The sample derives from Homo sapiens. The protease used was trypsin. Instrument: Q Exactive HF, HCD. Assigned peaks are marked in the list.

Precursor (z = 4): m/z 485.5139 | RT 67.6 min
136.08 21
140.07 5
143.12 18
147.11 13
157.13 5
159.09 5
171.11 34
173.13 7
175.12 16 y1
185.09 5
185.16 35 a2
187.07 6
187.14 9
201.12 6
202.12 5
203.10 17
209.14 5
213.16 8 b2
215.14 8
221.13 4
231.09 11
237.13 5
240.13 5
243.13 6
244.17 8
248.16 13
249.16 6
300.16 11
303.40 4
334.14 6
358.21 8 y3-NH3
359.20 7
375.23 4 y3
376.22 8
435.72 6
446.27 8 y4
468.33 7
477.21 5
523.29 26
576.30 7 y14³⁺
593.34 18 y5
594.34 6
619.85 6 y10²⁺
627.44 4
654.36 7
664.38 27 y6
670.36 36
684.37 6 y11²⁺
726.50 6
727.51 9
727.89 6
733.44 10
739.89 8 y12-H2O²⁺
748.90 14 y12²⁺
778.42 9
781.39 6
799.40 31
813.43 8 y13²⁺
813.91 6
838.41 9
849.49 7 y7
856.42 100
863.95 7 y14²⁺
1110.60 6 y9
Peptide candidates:
- VITEEEKNFK[+57.0215]AFASLR, probability 85%
Mods: carbamidomethylation on K10
Theoretical neutral mass: 1938.0211 Da
Intensity explained: 26%
Cleavages seen: 12 of 15
Species: Homo sapiens
Order not fixed by the main ion series: V1-I2, N8-F9, S14-L15